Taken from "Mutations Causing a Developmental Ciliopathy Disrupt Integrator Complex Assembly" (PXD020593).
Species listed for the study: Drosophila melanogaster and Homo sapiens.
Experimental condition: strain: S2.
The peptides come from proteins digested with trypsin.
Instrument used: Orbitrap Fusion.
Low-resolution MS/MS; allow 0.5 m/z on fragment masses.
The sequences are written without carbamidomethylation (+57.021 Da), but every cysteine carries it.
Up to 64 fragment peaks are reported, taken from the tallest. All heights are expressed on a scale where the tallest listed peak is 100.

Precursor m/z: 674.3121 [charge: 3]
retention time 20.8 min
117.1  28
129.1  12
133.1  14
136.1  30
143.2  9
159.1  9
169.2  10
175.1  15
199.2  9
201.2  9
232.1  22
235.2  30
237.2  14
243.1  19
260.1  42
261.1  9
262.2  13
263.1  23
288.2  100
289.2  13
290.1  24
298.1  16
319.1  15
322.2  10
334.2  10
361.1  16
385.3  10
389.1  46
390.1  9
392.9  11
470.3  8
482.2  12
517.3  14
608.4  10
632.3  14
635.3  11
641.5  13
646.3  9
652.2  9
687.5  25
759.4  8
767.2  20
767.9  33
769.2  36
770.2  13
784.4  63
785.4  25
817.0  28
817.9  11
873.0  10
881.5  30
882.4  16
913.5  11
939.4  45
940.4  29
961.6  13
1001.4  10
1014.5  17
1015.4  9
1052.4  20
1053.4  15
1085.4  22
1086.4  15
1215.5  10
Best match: VCEVCSAYLGIHDNDIR
Reliability: very strong, 99%
Mods: only the fixed ones; Theoretical neutral mass: 2019.9142 Da; Precursor error: +0.1 ppm; Matched intensity: 52%; Backbone bonds with an ion: 14 of 16; Protein match: Putative RNA-binding protein Alsin2 (Alsin2, Q9VVI1); Position in protein: 194-210; Taxon: Drosophila melanogaster; Observed mass: 2019.914 Da; Residues whose order the peaks leave open: S6-A7, N14-D15
Interpreted peaks:
117.1  28 (n/a)
129.1  12 (n/a)
133.1  14 (n/a)
136.1  30 (Y immonium)
143.2  9 (n/a)
159.1  9 (n/a)
169.2  10 (n/a)
175.1  15 (y1)
199.2  9 (n/a)
201.2  9 (n/a)
232.1  22 (a2)
235.2  30 (n/a)
237.2  14 (n/a)
243.1  19 (n/a)
260.1  42 (b2)
261.1  9 (n/a)
262.2  13 (n/a)
263.1  23 (n/a)
288.2  100 (y2)
289.2  13 (n/a)
290.1  24 (n/a)
298.1  16 (n/a)
319.1  15 (n/a)
322.2  10 (n/a)
334.2  10 (n/a)
361.1  16 (a3)
385.3  10 (y6++ or y3-H2O)
389.1  46 (b3)
390.1  9 (b3 M+1)
392.9  11 (n/a)
470.3  8 (y8++)
482.2  12 (n/a)
517.3  14 (y4)
608.4  10 (y10++)
632.3  14 (y5)
635.3  11 (n/a)
641.5  13 (n/a)
646.3  9 (n/a)
652.2  9 (n/a)
687.5  25 (y12++)
759.4  8 (n/a)
767.2  20 (y13++)
767.9  33 (n/a)
769.2  36 (y6)
770.2  13 (y6 M+1)
784.4  63 (n/a)
785.4  25 (n/a)
817.0  28 (y14++)
817.9  11 (n/a)
873.0  10 (n/a)
881.5  30 (y15++)
882.4  16 (y7)
913.5  11 (n/a)
939.4  45 (y8)
940.4  29 (y8 M+1)
961.6  13 (y16++)
1001.4  10 (n/a)
1014.5  17 (n/a)
1015.4  9 (n/a)
1052.4  20 (y9)
1053.4  15 (y9 M+1)
1085.4  22 (n/a)
1086.4  15 (n/a)
1215.5  10 (y10)